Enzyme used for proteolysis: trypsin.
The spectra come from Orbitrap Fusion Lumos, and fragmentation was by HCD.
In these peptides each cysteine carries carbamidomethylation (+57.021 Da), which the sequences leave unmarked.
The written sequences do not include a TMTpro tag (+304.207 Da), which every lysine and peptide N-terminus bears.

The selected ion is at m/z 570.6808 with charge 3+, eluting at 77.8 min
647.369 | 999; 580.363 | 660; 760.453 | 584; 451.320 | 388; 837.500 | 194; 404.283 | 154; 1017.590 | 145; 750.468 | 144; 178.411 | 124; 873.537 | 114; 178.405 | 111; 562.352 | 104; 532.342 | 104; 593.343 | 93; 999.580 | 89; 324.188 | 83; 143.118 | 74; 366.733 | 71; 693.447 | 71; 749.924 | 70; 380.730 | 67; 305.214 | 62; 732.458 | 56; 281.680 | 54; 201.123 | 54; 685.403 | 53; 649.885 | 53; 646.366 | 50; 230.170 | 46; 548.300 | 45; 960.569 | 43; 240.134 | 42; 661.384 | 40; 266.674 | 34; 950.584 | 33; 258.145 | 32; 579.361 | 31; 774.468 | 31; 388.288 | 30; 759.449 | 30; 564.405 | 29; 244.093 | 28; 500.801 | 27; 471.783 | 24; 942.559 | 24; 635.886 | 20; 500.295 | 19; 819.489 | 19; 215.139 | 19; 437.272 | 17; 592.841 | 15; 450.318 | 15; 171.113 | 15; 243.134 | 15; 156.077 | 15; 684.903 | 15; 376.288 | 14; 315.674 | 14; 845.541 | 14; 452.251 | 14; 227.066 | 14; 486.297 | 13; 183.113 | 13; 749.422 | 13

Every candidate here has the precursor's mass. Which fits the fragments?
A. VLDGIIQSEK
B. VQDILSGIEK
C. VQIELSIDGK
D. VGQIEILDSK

It's B: VQDILSGIEK.

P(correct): 0.99
What each peak is: 143.118 [internal GI-CO]; 171.113 [internal GI]; 183.113 [internal LS-H2O]; 201.123 [internal LS]; 215.139 [internal IE-CO]; 240.134 [internal LSG-H2O]; 243.134 [internal IE]; 244.093 [internal QD]; 258.145 [internal LSG]; 281.680 [y2-H2O++]; 305.214 [tag ion]; 366.733 [y4-H2O++]; 376.288 [a1+]; 404.283 [b1+]; 451.320 [y1+]; 532.342 [b2+]; 562.352 [y2-H2O+]; 580.363 [y2+]; 647.369 [b3+]; 693.447 [y3+]; 732.458 [y4-H2O+]; 750.468 [y4+]; 760.453 [b4+]; 819.489 [y5-H2O+]; 837.500 [y5+]; 845.541 [a5+]; 873.537 [b5+]; 942.559 [b6-H2O+]; 950.584 [y6+]; 960.569 [b6+]; 999.580 [b7-H2O+]; 1017.590 [b7+]